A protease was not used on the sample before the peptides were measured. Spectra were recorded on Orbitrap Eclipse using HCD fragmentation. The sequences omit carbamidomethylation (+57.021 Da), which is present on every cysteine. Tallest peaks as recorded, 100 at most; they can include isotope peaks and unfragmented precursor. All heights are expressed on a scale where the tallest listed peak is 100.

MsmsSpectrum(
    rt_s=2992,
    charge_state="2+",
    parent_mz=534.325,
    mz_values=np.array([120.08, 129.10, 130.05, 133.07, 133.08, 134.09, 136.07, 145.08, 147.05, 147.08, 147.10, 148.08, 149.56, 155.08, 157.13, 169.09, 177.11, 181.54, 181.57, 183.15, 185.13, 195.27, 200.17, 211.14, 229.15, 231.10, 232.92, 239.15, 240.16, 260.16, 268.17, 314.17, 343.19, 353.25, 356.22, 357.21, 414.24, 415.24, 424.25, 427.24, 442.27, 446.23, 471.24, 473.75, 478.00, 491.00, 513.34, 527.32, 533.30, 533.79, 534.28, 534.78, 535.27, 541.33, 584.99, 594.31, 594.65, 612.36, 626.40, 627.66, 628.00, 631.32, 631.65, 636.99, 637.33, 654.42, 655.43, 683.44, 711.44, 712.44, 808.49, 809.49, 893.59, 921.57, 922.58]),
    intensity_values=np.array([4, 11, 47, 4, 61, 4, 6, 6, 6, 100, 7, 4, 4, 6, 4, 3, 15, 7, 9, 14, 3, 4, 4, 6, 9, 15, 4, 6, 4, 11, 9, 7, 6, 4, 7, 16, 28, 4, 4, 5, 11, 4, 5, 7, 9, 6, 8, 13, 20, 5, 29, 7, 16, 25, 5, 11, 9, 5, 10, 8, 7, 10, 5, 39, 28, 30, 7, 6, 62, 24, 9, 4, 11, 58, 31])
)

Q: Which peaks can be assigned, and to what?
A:
m/z 147.08: y1+
m/z 260.16: y2+
m/z 357.21: y3+
m/z 414.24: y4+
m/z 527.32: y5+
m/z 343.19: b3+
m/z 442.27: b4+
m/z 541.33: b5+
m/z 654.42: b6+
m/z 711.44: b7+
m/z 356.22: b7++
m/z 808.49: b8+
m/z 921.57: b9+
m/z 130.05: y1-NH3+
m/z 211.14: b2-NH3+
m/z 424.25: b4-H2O+
m/z 200.17: a2+
m/z 513.34: a5+
m/z 683.44: a7+
m/z 893.59: a9+
m/z 155.08: internal GP
m/z 268.17: internal LGP
m/z 148.08: y1+ isotope
m/z 712.44: b7+ isotope
m/z 809.49: b8+ isotope
m/z 922.58: b9+ isotope

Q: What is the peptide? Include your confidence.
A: {"KVDVVLGPIQ": 0.99}